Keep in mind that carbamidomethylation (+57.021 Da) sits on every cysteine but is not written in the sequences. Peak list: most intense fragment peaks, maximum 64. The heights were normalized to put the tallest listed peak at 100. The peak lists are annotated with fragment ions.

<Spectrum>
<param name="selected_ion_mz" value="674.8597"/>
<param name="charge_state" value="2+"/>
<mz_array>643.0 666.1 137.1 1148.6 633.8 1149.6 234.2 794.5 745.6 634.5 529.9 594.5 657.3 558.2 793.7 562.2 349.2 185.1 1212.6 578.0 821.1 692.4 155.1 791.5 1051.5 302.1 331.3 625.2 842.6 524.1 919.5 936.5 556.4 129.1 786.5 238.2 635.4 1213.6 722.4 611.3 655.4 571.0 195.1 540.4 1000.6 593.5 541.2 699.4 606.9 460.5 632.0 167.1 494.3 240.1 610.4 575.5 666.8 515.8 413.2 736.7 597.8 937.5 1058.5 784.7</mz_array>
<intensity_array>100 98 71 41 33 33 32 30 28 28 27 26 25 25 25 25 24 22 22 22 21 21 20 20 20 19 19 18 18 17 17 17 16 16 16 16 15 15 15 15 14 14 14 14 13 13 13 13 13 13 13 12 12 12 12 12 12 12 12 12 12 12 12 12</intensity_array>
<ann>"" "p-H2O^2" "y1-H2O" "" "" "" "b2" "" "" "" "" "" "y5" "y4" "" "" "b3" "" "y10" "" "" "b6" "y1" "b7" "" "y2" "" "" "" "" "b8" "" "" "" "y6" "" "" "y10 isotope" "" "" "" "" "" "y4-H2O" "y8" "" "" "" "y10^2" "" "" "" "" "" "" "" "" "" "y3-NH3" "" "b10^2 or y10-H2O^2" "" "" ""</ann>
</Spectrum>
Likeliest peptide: K[Label:13C(6)15N(2)]PDTIEVQQM[Oxidation]K[Label:13C(6)15N(2)]
Est. probability: 99%
Modifications: a heavy SILAC label on K1, oxidation on M10 and a heavy SILAC label on K11 | Elemental formula: C44[13C]12H97N11[15N]4O20S | Precursor mass error: +0.7 ppm | Residues the ladder does not order: T4-I5

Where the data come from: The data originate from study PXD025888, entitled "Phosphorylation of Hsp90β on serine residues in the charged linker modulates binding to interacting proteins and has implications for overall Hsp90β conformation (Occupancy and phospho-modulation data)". Origin (species): Homo sapiens. Spectra from Orbitrap Fusion. Fragment masses are of low resolution, good to about 0.5 m/z.